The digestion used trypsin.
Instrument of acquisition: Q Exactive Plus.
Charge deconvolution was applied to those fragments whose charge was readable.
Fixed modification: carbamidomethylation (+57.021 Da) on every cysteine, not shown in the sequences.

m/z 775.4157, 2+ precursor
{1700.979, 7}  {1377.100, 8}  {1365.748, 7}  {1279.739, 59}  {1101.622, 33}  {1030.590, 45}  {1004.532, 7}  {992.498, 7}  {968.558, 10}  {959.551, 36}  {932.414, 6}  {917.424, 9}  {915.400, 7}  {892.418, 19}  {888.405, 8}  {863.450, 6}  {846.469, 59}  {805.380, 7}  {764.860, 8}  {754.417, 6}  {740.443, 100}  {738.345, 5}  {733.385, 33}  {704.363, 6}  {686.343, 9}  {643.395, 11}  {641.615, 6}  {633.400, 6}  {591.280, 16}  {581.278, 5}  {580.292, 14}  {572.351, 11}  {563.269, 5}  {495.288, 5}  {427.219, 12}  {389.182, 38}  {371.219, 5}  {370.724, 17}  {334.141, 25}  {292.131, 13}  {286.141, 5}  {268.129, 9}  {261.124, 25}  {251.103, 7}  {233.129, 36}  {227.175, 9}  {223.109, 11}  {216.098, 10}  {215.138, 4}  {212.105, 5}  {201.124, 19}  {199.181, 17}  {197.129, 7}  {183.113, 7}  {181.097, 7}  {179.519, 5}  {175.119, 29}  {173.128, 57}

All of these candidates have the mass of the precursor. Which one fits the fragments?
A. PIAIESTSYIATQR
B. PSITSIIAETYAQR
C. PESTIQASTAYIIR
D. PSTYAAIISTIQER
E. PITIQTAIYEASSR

Option D. Matched fragment ions of the b and y series: 1 for A, 2 for B, 1 for C, 10 for D and 1 for E.

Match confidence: 0.99
Ions assigned: y1 (175.119), y6 (733.385), y7 (846.469), y8 (959.551), y9 (1030.590), y10 (1101.622), y12 (1365.748), b3 (286.141), b6 (591.280), b7 (704.363), b3-H2O (268.129)